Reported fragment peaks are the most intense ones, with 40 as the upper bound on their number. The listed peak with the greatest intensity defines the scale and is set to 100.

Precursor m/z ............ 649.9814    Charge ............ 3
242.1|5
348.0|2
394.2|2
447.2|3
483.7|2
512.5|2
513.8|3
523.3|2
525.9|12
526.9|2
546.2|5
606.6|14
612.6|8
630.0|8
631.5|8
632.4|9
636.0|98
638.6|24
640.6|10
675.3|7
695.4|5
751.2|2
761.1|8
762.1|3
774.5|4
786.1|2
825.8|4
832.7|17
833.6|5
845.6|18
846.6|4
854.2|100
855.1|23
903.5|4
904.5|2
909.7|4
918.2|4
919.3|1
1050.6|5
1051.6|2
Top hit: IQGEYK[Carbamyl]YTQVGPDHNR
Conf.: 0.85
Mods: carbamylation on K6 | Elemental formula: C84H126N26O28 | Theoretical neutral mass: 1946.9235 Da | Bonds covered: 8 of 15 | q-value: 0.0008 | Precursor neutral mass: 1946.922 Da | Residues the ladder does not order: Y5-Y7, Q9-V10, P12-R16
Fragment matches: y14^2 854.2, y5 638.6, y15-H2O^3 606.6, y12^2 761.1, y6 695.4, b2 242.1, y15^2 918.2, y13^2 825.8, b8^2 513.8, y4-H2O 523.3, y9^2 512.5

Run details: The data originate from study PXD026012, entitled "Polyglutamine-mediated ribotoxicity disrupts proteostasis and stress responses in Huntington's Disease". The study's record names Homo sapiens and Mus musculus. Conditions of this sample: method: CID, ion trap MS/MS peak list (MaxQuant). Proteins were cut into peptides with trypsin. Fragment tolerance: 0.5 m/z.